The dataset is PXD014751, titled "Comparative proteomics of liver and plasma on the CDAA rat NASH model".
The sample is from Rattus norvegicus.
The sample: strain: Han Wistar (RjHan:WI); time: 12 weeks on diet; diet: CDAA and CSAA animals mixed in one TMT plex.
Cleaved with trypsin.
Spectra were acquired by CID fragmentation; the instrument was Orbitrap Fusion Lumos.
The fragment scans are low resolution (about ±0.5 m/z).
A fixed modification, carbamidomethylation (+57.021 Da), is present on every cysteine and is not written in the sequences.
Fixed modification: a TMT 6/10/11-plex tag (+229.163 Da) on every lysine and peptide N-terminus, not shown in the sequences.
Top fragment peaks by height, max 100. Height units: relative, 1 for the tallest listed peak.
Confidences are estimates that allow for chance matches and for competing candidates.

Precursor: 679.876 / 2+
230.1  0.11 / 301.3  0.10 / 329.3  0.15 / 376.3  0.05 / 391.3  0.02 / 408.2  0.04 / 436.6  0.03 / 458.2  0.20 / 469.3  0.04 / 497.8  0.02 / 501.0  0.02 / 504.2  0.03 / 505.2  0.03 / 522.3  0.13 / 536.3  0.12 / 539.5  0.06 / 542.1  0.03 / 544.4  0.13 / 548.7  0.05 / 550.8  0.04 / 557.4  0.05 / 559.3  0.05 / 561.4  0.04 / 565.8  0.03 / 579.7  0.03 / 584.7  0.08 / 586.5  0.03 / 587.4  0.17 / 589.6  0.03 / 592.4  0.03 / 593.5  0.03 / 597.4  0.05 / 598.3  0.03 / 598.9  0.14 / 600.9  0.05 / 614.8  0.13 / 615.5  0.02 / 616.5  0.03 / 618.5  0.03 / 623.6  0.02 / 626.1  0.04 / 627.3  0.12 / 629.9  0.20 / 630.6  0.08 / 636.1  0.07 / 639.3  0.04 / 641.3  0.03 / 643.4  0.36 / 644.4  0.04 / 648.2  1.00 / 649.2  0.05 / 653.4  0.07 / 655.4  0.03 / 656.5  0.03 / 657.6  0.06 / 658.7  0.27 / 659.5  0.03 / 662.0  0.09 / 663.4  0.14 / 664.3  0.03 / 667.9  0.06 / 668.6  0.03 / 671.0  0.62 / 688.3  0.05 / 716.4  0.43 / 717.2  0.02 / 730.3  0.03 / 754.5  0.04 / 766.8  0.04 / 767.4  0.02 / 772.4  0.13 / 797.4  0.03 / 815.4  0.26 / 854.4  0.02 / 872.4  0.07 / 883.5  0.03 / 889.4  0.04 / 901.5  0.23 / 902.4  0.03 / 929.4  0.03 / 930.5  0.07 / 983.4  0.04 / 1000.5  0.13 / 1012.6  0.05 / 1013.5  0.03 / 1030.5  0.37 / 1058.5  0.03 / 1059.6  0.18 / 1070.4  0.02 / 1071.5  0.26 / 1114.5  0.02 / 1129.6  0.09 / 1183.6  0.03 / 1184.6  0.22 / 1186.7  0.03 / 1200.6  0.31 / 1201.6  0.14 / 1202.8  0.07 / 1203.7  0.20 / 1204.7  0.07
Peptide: VEEEVGQAIR, probability 99%
Modifications: only the fixed ones
Chemical formula: C55[13C]4H100N15[15N]O20
Calculated monoisotopic mass: 1357.7404 Da
Intensity explained: 42%
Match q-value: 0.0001
Neutral mass: 1357.737 Da
Cleavage: one end was not made by the enzyme
Labelled peaks:
- a1, 301.3
- b1, 329.3
- b2, 458.2
- y5, 544.4
- a3, 559.3
- b3, 587.4
- y6, 643.4
- y6 isotope, 644.4
- p-H2O++, 671.0
- a4, 688.3
- b4, 716.4
- b4 isotope, 717.2
- y7, 772.4
- b5-H2O, 797.4
- b5, 815.4
- b6-H2O, 854.4
- b6, 872.4
- y8-H2O, 883.5
- y8, 901.5
- y8 isotope, 902.4
- b7-NH3, 983.4
- b7, 1000.5
- y9, 1030.5
- b8, 1071.5
- b9, 1184.6